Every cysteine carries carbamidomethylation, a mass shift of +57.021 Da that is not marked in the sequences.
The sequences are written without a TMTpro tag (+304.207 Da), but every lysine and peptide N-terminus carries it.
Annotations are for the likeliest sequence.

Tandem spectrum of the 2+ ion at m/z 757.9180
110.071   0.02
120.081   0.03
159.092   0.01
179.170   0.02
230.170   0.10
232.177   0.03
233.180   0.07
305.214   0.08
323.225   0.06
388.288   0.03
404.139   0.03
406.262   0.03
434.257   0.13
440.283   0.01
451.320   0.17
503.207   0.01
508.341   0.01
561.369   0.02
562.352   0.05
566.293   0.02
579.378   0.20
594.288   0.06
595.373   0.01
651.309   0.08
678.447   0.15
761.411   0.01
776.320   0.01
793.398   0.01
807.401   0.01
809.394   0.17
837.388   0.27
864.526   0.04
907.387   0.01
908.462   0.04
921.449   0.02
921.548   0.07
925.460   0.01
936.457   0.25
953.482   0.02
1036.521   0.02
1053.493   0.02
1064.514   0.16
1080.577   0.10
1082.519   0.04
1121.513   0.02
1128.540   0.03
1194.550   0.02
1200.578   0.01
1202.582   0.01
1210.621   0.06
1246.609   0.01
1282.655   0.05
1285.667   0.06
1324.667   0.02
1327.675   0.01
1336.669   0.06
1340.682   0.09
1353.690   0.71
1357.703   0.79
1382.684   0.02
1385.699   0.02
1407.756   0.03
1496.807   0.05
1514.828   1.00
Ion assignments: y1 +K 451.32, y2 +Q 579.38, y3 +V 678.45, y4 +W 864.53, y5 +G 921.55, b1 +E 434.26, b2 +C 594.29, b3 +G 651.31, b4 +W 837.39, b5 +V 936.46, b6 +Q 1064.51, y2-H2O 561.37, y2-NH3 562.35, a1 406.26, a2 566.29, a4 809.39, a5 908.46, a6 1036.52, precursor 1514.83, CGW internal 404.14, CGWV internal 503.21, immonium W 159.09, intact tag 305.21
Best match: ECGWVQK (confidence 99%)
PTMs: only the fixed ones | Molecular formula: C55[13C]14H109N13[15N]4O18S | Theoretical neutral mass: 1513.8208 Da | Matched intensity: 53% | Measured neutral mass: 1513.821 Da

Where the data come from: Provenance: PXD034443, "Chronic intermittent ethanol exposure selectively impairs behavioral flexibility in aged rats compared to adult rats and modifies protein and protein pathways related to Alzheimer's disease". Sample from Rattus norvegicus. Protein digestion was performed with trypsin. Which instrument? Q Exactive HF.